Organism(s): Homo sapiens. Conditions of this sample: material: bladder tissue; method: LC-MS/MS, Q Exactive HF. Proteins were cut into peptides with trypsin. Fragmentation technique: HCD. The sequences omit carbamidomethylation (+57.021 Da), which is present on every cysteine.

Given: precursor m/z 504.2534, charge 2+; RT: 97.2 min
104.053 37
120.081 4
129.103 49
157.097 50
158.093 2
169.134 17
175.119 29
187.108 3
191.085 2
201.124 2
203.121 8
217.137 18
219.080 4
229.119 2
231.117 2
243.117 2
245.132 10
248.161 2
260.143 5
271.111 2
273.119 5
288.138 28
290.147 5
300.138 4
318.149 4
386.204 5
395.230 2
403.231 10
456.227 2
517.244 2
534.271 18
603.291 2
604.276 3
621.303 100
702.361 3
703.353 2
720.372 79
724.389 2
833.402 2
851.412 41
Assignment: (carb)-LMVSMLDR
ID confidence: confident
Precursor error: -1.7 ppm
Backbone bonds with an ion: 7 of 7
Source protein: Sorcin (SRI, P30626)
Position in protein: 77-84
Species: Homo sapiens
Measured neutral mass: 1006.492 Da
Order not fixed by the main ion series: none
Fragment matches: 104.053 is imm M, 129.103 is a1, 157.097 is b1, 158.093 is y1-NH3, 175.119 is y1, 187.108 is internal VS, 191.085 is internal SM-CO, 201.124 is internal LD-CO, 203.121 is internal MV-CO, 217.137 is internal ML-CO, 219.080 is internal SM, 229.119 is internal LD, 231.117 is internal MV, 245.132 is internal ML, 260.143 is a2, 273.119 is y2-NH3, 288.138 is b2, 290.147 is y2, 300.138 is internal MVS-H2O, 318.149 is internal MVS, 386.204 is y3-NH3, 403.231 is y3, 456.227 is b4-H2O, 517.244 is y4-NH3, 534.271 is y4, 603.291 is y5-H2O, 604.276 is y5-NH3, 621.303 is y5, 702.361 is y6-H2O, 720.372 is y6, 851.412 is y7